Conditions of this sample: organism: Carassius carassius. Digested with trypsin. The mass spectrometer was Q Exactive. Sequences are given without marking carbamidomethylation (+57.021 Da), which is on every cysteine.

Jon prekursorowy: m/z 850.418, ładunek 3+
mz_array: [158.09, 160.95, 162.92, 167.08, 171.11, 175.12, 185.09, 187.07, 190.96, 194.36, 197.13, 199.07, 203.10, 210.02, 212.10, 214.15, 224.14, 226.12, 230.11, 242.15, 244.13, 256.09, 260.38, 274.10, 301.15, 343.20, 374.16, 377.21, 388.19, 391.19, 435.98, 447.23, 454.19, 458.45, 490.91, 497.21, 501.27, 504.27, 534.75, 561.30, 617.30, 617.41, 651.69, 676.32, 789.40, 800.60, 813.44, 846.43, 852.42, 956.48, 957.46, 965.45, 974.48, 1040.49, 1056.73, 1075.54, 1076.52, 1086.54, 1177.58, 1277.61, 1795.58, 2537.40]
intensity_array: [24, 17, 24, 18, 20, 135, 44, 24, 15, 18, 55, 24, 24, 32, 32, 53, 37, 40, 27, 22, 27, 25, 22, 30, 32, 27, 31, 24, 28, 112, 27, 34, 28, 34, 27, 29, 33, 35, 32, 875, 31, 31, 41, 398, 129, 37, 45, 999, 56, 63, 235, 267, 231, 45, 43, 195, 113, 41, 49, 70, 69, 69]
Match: VDKGTAGLAGTDGETTTQGLDGLSER
Estimated probability: 99%
Modifications: none
Explained intensity: 74%
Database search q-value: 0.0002
Measured neutral mass: 2548.232 Da
Residues the ladder does not order: V1-K3, G4-T5, A6-A9, G10-D12, G13-E14, S24-E25
Fragment ions:
846.43  y8
561.30  y5
676.32  y6
957.46  y9-NH3
974.48  y9
1075.54  y10
175.12  y1
789.40  y7
391.19  y3
1277.61  y12
956.48  y9-H2O
852.42  b18^2
813.44  b9
185.09  internal-TT-H2O
1086.54  b12
504.27  y4
501.27  b5
212.10  internal-TQ-H2O
301.15  internal-DKG
374.16  y3-NH3
274.10  internal-GTD
343.20  b3
230.11  internal-TQ
244.13  y4-NH3^2
256.09  internal-GTD-H2O
187.07  internal-GE
203.10  internal-TT
158.09  y1-NH3
242.15  internal-AGL
171.11  internal-GL